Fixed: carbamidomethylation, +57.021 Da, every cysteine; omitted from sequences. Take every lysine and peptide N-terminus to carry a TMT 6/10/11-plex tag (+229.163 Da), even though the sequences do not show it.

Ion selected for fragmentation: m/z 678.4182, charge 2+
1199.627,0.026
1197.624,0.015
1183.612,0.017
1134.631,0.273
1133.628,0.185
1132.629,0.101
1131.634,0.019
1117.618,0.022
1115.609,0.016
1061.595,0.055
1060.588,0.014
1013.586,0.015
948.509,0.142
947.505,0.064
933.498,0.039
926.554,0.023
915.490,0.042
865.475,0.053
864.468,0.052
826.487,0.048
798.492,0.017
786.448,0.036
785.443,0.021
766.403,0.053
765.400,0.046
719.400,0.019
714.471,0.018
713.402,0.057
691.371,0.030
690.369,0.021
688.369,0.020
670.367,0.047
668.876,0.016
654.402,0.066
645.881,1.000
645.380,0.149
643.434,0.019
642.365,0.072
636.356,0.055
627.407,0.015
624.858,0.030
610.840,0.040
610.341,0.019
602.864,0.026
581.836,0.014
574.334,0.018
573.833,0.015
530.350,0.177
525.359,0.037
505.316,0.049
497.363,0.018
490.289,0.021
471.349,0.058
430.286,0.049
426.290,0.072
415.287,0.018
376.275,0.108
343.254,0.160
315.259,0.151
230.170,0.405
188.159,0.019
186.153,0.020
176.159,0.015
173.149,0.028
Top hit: LSPDAIPGK - firm, 99%
Theoretical neutral mass: 1354.8226 Da
Intensity explained: 29%
Backbone bonds with an ion: 6 of 8
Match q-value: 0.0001
Residues the ladder does not order: P3-D4, P7-G8
Fragment matches:
230.170: intact tag
315.259: a1
343.254: b1
376.275: y1
415.287: y2-H2O
430.286: b2
530.350: y3
642.365: b4
643.434: y4
713.402: b5
714.471: y5
798.492: a6
826.487: b6
926.554: y7
1013.586: y8

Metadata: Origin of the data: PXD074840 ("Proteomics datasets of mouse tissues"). The sample comes from Mus musculus. Recorded for this sample: strain: C57BL/6N; sex: male and female mixed in TMT set. Digestion enzyme: trypsin. Acquisition: HCD on Orbitrap Exploris 240.